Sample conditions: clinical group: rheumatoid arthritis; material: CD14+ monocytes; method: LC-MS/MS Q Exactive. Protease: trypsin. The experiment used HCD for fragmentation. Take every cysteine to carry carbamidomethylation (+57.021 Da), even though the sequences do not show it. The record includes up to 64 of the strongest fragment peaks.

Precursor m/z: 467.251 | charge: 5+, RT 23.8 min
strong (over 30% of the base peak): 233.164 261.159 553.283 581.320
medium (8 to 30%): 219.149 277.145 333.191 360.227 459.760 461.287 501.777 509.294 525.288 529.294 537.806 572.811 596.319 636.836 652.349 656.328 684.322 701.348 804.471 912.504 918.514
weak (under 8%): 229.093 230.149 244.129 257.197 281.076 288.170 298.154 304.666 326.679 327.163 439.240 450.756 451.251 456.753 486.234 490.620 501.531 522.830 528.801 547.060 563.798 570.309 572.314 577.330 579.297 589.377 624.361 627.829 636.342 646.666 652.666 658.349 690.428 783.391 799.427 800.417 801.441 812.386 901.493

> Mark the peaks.
333.191: y2; 461.287: y3; 589.377: y4; 690.428: y5; 804.471: y6; 918.514: y7; 459.760: y7^2+; 509.294: y8^2+; 537.806: y9^2+; 581.320: y10^2+; 261.159: b2; 360.227: b3; 912.504: b8; 456.753: b8^2+; 901.493: y7-17; 450.756: y7-18^2+; 451.251: y7-17^2+; 528.801: y9-18^2+; 529.294: y9-17^2+; 572.314: y10-18^2+; 572.811: y10-17^2+; 636.342: y11-18^2+; 636.836: y11-17^2+; 233.164: a2; 229.093: internal-NN; 230.149: internal-TK; 244.129: internal-SGV; 257.197: internal-KK; 439.240: internal-PARN; 553.283: internal-PARNN; 684.322: internal-PARNNM

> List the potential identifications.
- IFVPARNNMQSGVNNTKKWK (firm)